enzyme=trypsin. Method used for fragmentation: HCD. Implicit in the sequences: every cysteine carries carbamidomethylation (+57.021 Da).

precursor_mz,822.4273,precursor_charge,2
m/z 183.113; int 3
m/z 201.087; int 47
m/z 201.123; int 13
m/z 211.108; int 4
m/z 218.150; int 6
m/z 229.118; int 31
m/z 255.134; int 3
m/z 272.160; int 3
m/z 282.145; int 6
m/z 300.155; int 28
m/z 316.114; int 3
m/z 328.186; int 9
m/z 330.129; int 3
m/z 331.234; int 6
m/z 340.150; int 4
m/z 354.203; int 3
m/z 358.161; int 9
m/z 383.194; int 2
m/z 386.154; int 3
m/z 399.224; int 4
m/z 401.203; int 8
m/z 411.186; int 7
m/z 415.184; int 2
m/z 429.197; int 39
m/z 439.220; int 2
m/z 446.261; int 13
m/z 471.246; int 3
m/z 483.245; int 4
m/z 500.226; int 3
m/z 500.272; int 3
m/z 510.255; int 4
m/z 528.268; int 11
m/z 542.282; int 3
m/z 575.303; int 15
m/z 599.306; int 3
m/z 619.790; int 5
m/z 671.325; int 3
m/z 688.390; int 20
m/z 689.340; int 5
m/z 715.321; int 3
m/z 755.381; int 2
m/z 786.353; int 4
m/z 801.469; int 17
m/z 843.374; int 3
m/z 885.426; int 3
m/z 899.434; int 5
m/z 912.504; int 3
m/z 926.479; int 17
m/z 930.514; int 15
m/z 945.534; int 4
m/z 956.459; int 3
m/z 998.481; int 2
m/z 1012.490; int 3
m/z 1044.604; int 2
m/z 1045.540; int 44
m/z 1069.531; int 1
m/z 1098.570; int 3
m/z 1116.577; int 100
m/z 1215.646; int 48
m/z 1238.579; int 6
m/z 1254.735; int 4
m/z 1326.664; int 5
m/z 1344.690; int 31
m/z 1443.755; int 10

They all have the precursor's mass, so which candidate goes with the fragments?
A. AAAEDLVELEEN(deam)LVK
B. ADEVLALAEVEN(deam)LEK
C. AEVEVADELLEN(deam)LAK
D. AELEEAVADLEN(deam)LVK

Best fit: C

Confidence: high
Peak assignments: {"201.087": "b(2)+", "201.123": "y(2)-NH3+", "211.108": "internal EV-H2O", "218.150": "y(2)+", "229.118": "internal EV", "272.160": "a(3)+", "282.145": "b(3)-H2O+", "300.155": "b(3)+", "316.114": "internal ADE", "328.186": "internal VEV", "331.234": "y(3)+", "340.150": "internal EVE-H2O", "358.161": "internal EVE", "399.224": "internal VEVA", "401.203": "a(4)+", "411.186": "b(4)-H2O+", "415.184": "internal EVAD", "429.197": "b(4)+", "446.261": "y(4)+", "471.246": "internal DELL", "500.272": "a(5)+", "510.255": "b(5)-H2O+", "528.268": "b(5)+", "575.303": "y(5)+", "599.306": "b(6)+", "688.390": "y(6)+", "801.469": "y(7)+", "843.374": "b(8)+", "912.504": "y(8)-H2O+", "930.514": "y(8)+", "956.459": "b(9)+", "1045.540": "y(9)+", "1069.531": "b(10)+", "1098.570": "y(10)-H2O+", "1116.577": "y(10)+", "1215.646": "y(11)+", "1344.690": "y(12)+", "1443.755": "y(13)+"}